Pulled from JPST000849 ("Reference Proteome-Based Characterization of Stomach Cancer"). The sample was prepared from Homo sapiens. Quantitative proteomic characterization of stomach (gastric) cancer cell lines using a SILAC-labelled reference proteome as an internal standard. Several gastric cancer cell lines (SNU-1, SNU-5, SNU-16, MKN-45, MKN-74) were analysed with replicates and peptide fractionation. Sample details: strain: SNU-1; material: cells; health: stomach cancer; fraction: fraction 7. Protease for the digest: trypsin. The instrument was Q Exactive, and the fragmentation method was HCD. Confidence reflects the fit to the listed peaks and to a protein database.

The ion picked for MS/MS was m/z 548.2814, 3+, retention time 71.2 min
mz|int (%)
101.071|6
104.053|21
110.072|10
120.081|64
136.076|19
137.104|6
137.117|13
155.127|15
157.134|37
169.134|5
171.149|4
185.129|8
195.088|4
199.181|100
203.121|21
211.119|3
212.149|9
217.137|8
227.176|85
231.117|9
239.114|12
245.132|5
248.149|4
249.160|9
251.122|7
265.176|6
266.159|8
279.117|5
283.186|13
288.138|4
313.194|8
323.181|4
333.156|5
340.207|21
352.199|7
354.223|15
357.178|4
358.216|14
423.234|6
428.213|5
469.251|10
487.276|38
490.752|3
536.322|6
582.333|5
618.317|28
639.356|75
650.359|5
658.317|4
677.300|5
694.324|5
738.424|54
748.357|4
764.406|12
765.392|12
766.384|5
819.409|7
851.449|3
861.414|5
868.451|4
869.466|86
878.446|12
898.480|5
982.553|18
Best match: AITHLNNNFMFGQK(+8), probability 99%
Modified residues: a heavy SILAC label on K14 | Backbone bonds with an ion: 11 of 13 | Protein: Heterogeneous nuclear ribonucleoprotein L (HNRNPL, P14866) | Position in protein: 435-448 | Organism: Homo sapiens | Precursor neutral mass: 1641.822 Da
Annotated peaks: 101.071 (immonium Q); 104.053 (immonium M); 110.072 (immonium H); 120.081 (immonium F); 137.117 (y1-H2O); 155.127 (y1); 157.134 (a2); 185.129 (b2); 265.176 (y2-H2O); 266.159 (y2-NH3); 283.186 (y2); 323.181 (y3-NH3); 333.156 (internal-FGQ); 340.207 (y3); 352.199 (internal-ITH); 423.234 (b4); 487.276 (y4); 536.322 (b5); 618.317 (y5); 650.359 (b6); 748.357 (y6-NH3); 764.406 (b7); 765.392 (y6); 878.446 (b8)